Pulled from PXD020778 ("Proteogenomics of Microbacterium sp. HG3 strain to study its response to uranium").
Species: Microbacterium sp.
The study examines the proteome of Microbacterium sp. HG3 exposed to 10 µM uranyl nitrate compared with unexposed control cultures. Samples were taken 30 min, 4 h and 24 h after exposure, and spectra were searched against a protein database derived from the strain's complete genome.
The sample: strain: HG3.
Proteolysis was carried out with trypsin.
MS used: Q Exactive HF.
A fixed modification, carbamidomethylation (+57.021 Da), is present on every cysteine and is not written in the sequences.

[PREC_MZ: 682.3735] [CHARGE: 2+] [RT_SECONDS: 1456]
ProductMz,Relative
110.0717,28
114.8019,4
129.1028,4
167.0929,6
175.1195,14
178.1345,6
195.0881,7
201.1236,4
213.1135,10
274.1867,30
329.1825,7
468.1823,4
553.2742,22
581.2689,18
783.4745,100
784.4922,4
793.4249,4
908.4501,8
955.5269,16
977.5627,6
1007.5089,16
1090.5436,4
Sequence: LSGEGHPAIVEVR, 0.90
Chemical formula: C59H98N18O19 | Calculated mass: 1362.7256 Da | Mass error: +5.0 ppm | Intensity explained: 73% | Bond coverage: 5 of 12 | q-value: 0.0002 | Order not shown by the fragments: L1-S2, G3-E4, G5-H6, P7-E11
Explained peaks: y7 783.4745; y2 274.1867; Imm-H 110.0717; a6 553.2742; b6 581.2689; y1 175.1195; internal GH 195.0881; y9 977.5627; internal GH-CO 167.0929; b2 201.1236